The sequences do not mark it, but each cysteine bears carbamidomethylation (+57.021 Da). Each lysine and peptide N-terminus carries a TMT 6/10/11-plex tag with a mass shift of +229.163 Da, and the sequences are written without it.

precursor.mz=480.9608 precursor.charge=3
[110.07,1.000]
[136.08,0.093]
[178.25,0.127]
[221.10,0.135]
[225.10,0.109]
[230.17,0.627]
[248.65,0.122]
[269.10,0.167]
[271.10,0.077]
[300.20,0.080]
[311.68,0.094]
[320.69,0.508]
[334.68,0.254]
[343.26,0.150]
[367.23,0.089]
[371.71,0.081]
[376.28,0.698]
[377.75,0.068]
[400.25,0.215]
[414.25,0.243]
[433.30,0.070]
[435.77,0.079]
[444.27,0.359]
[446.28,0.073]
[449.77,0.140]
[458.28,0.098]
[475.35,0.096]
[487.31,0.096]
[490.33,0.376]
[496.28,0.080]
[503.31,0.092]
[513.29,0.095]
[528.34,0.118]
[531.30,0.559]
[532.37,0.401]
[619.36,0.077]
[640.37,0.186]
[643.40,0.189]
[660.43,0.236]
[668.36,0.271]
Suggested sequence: VDSHLQGVK 99%
Calculated monoisotopic mass: 1439.8502 Da; Precursor mass error: +7.2 ppm; Backbone bonds with an ion: 7 of 8; Protein match: DUF1540 domain-containing protein (Dhaf_3240, B8G1K6); Protein's organism: Desulfitobacterium hafniense; Measured neutral mass: 1439.861 Da; Residues whose order the peaks leave open: V1-D2
Labelled peaks:
[110.07,1.000] "imm H"
[136.08,0.093] "n/a"
[178.25,0.127] "n/a"
[221.10,0.135] "n/a"
[225.10,0.109] "internal SH"
[230.17,0.627] "cleaved tag"
[248.65,0.122] "n/a"
[269.10,0.167] "n/a"
[271.10,0.077] "n/a"
[300.20,0.080] "n/a"
[311.68,0.094] "n/a"
[320.69,0.508] "n/a"
[334.68,0.254] "b4++"
[343.26,0.150] "n/a"
[367.23,0.089] "n/a"
[371.71,0.081] "n/a"
[376.28,0.698] "y1+"
[377.75,0.068] "n/a"
[400.25,0.215] "n/a"
[414.25,0.243] "n/a"
[433.30,0.070] "n/a"
[435.77,0.079] "n/a"
[444.27,0.359] "b2+"
[446.28,0.073] "n/a"
[449.77,0.140] "n/a"
[458.28,0.098] "n/a"
[475.35,0.096] "y2+"
[487.31,0.096] "n/a"
[490.33,0.376] "n/a"
[496.28,0.080] "n/a"
[503.31,0.092] "a3+"
[513.29,0.095] "b3-H2O+"
[528.34,0.118] "n/a"
[531.30,0.559] "b3+"
[532.37,0.401] "y3+"
[619.36,0.077] "n/a"
[640.37,0.186] "a4+"
[643.40,0.189] "y4-NH3+"
[660.43,0.236] "y4+"
[668.36,0.271] "b4+"

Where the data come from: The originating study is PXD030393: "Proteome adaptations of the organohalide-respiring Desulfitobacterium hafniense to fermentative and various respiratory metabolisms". Source species: Desulfitobacterium hafniense DCB-2. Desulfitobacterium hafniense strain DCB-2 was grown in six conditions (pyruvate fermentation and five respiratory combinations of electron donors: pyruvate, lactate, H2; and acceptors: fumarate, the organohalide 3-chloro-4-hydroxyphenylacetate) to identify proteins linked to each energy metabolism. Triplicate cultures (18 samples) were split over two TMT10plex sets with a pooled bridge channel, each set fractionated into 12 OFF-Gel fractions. Conditions of this sample: strain: DCB-2; material: cells; extract: OFF-Gel peptide fraction; fraction: 09. Enzymatic digestion was performed using trypsin. Run on Orbitrap Fusion Lumos, fragmented with HCD.